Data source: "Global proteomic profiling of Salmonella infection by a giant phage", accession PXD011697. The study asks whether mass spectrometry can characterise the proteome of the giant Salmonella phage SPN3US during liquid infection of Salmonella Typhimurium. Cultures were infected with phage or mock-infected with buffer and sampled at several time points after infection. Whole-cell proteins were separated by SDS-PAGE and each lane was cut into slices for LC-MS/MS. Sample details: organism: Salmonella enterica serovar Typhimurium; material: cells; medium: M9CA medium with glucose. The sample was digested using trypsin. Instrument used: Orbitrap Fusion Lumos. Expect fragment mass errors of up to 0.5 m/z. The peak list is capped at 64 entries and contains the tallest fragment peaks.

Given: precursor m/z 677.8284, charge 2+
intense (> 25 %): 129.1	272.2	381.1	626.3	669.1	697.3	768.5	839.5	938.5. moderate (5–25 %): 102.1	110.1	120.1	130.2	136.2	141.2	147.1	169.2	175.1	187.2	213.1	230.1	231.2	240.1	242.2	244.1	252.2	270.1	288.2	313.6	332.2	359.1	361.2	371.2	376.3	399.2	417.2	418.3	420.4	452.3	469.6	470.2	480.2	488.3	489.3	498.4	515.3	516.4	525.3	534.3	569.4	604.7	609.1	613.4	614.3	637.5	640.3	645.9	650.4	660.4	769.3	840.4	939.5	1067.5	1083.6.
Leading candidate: EGTEVAAAHAGWR (near certain)
Chemical formula: C58H87N19O19
Theoretical neutral mass: 1353.6426 Da
Error: -0.2 ppm
Bond coverage: 12 of 12
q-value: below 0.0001
Precursor neutral mass: 1353.642 Da
Order taken from the database: none
Fragment ions:
* 102.1 = a1
* 110.1 = Imm-H
* 169.2 = b2-H2O
* 175.1 = y1
* 187.2 = b2
* 270.1 = b3-H2O
* 288.2 = b3
* 361.2 = y2
* 399.2 = b4-H2O
* 417.2 = b4
* 418.3 = y3
* 420.4 = y8^2+
* 488.3 = a5
* 489.3 = y4
* 525.3 = y10-H2O^2+
* 534.3 = y10^2+
* 569.4 = b6-H2O
* 613.4 = y12^2+
* 626.3 = y5
* 640.3 = b7-H2O
* 669.1 = prec-H2O^2+
* 697.3 = y6
* 768.5 = y7
* 769.3 = y7 13C
* 839.5 = y8
* 840.4 = y8 13C
* 938.5 = y9
* 939.5 = y9 13C
* 1067.5 = y10